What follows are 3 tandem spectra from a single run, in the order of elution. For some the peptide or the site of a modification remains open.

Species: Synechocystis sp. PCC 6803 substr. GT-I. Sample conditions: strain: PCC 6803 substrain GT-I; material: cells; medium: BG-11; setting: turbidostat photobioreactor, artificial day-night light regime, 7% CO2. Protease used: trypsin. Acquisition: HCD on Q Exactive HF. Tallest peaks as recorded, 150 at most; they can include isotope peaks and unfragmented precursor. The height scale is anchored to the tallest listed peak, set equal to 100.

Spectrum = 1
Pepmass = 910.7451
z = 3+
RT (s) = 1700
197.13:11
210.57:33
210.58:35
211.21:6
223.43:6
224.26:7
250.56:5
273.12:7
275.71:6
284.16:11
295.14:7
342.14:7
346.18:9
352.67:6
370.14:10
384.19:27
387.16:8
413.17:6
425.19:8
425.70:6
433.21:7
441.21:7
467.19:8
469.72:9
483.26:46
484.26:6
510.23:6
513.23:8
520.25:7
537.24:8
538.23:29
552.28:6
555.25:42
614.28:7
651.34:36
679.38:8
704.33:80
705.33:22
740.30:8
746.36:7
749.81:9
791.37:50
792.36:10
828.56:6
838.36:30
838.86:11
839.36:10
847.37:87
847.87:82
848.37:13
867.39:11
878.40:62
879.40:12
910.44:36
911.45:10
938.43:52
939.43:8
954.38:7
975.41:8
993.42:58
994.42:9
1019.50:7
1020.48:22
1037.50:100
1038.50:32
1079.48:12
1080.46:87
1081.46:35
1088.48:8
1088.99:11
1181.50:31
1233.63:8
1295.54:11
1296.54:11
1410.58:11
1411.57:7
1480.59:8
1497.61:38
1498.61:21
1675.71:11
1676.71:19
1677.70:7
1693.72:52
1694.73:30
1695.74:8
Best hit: SGGANPAPGSAAVPVSN[+0.9840]NTSN[+0.9840]SSPSSSGNR
Confidence in the match: leaning, 70%
Not ruled out: SGGANPAPGSAAVPVSNN[+0.9840]TSN[+0.9840]SSPSSSGNR (doubtful, 25%)
Neutral mass: 2729.213 Da
Annotation (best match): {"197.13": "int. VP", "273.12": "b4", "284.16": "int. PVS", "295.14": "y6-H2O^2+", "346.18": "y3", "352.67": "y7^2+", "370.14": "b5-NH3", "384.19": "int. PGSAA", "387.16": "b5", "433.21": "y4", "467.19": "b6-NH3", "483.26": "int. PGSAAV", "484.26": "int. PGSAAV iso1", "513.23": "int. PVSN[+0.9840]N", "520.25": "y5", "537.24": "b7-H2O", "538.23": "b7-NH3", "555.25": "b7", "614.28": "int. PVSN[+0.9840]NT", "704.33": "y7", "705.33": "y7 iso1", "740.30": "y15-H2O^2+", "791.37": "y8", "792.36": "y8 iso1", "838.36": "y17-H2O^2+", "838.86": "y17-H2O^2+ iso1", "839.36": "y17-H2O^2+ iso2", "847.37": "y17^2+", "847.87": "y17^2+ iso1", "848.37": "y17^2+ iso2", "867.39": "b11", "878.40": "y9", "879.40": "y9 iso1", "910.44": "a12", "911.45": "a12 iso1", "938.43": "b12", "939.43": "b12 iso1", "975.41": "y10-H2O", "993.42": "y10", "994.42": "y10 iso1", "1019.50": "b13-H2O", "1020.48": "b13-NH3", "1037.50": "b13", "1038.50": "b13 iso1", "1079.48": "y23-H2O^2+", "1080.46": "y11", "1081.46": "y11 iso1", "1088.48": "y23^2+", "1088.99": "y23^2+ iso1", "1181.50": "y12", "1233.63": "b15", "1295.54": "y13", "1296.54": "y13 iso1", "1410.58": "y14", "1480.59": "y15-NH3", "1497.61": "y15", "1498.61": "y15 iso1", "1675.71": "y17-H2O", "1676.71": "y17-NH3", "1677.70": "y17-NH3 iso1", "1693.72": "y17", "1694.73": "y17 iso1", "1695.74": "y17 iso2"}

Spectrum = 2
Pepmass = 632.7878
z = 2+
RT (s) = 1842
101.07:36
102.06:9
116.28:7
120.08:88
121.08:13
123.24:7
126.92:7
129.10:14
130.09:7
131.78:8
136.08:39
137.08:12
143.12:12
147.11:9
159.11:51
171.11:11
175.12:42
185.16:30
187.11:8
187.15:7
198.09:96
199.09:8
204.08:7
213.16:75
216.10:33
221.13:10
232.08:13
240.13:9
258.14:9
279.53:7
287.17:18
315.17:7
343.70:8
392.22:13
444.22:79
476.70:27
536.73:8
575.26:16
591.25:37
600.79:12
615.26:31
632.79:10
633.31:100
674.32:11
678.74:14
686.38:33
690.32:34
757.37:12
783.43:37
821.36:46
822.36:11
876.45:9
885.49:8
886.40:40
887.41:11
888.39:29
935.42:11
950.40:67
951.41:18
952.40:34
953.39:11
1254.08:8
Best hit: GSAVEMVM[+15.9949]PGDR
Confidence in the match: confident, 98%
Theoretical neutral mass: 1263.5588 Da; Precursor error: +1.8 ppm; Neutral mass: 1263.561 Da
Annotation: {"102.06": "imm E", "175.12": "y1", "198.09": "b3-H2O", "199.09": "b3-H2O iso1", "216.10": "b3", "240.13": "int. SAV-H2O", "258.14": "int. SAV", "287.17": "a4", "315.17": "b4", "444.22": "y4", "575.26": "b6", "591.25": "y5", "600.79": "parent-CH4SO^2+", "632.79": "parent^2+", "674.32": "b7", "690.32": "y6", "757.37": "y7-CH4SO", "821.36": "b8", "822.36": "b8 iso1", "886.40": "y8-CH4SO", "887.41": "y8-CH4SO iso1", "950.40": "y8", "951.41": "y8 iso1"}

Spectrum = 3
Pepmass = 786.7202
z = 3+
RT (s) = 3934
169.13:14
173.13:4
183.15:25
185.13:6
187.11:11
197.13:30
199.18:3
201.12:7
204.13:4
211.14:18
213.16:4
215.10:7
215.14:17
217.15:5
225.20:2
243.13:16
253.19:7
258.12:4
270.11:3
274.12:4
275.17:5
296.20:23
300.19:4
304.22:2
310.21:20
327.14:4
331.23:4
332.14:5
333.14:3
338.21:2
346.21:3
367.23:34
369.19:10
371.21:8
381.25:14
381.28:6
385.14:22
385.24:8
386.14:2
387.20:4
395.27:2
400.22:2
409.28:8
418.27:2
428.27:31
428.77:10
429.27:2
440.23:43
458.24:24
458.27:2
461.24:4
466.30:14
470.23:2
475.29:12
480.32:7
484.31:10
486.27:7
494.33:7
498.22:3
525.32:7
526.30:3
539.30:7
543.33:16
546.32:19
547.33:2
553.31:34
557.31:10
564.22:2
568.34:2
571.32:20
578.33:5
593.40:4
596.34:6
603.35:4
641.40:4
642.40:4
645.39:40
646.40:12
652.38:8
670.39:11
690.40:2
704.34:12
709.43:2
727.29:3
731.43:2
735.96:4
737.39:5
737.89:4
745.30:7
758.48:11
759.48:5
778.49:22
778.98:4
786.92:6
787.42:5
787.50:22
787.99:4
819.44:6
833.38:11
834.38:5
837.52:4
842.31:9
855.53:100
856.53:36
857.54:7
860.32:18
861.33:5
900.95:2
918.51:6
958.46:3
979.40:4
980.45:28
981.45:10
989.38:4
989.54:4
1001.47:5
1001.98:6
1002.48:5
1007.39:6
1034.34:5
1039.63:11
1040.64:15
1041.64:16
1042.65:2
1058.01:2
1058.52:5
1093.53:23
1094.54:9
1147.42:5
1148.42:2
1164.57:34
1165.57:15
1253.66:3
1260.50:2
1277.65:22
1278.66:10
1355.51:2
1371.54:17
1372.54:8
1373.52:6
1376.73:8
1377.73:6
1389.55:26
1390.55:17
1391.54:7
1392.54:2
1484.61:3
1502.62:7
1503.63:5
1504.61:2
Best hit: DVEPSLDNYATYAVEITTIDK as its M+1 isotope
Confidence in the match: tentative, 55%
Not ruled out: other (tentative, 45%)
Neutral mass: 2357.139 Da (M+1 peak)
Annotation: {"187.11": "a2", "215.10": "b2", "486.27": "y9-H2O^2+", "690.40": "y6", "819.44": "y7", "918.51": "y8", "989.54": "y9", "1253.66": "y11"}